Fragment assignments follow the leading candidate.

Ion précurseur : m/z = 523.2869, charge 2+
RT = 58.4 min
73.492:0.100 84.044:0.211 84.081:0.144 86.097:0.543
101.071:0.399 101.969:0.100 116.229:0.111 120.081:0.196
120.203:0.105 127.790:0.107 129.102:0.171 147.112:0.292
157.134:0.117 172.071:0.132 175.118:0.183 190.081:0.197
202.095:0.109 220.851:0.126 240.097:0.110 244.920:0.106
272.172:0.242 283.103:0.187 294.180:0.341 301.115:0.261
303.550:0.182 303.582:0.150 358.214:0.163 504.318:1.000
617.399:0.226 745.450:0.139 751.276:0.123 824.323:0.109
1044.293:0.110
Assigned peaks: 84.04 imm(Q-NH3); 84.08 imm(K-NH3); 86.10 imm(L/I); 101.07 imm(Q); 120.08 imm(F); 129.10 y1-H2O+; 147.11 y1+; 283.10 b3-H2O+; 294.18 y2+; 301.12 b3+; 504.32 y4+; 617.40 y5+; 745.45 y6+
Sequences that fit:
#1 DGQQIPLFK (very strong, 99%)
Molecular formula: C48H76N12O14 | Calculated monoisotopic mass: 1044.5604 Da | Mass error: -1.1 ppm | Share of listed intensity explained: 61% | Bonds covered: 5 of 8 | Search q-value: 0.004 | Protein match: Cytochrome c oxidase assembly factor 1 (COA1, A0AAA9SDW3) | Protein positions: 226-234 | Taxon: Bos taurus | Order not fixed by the main ion series: D1-Q3, P6-L7

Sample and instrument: The sample derives from Bos taurus. Conditions of this sample: strain: German Holstein; material: kidney cortex and medulla; medium: total mixed ration, 15% crude protein. Digestion was done with trypsin. The mass spectrometer used for acquisition was Q Exactive HF.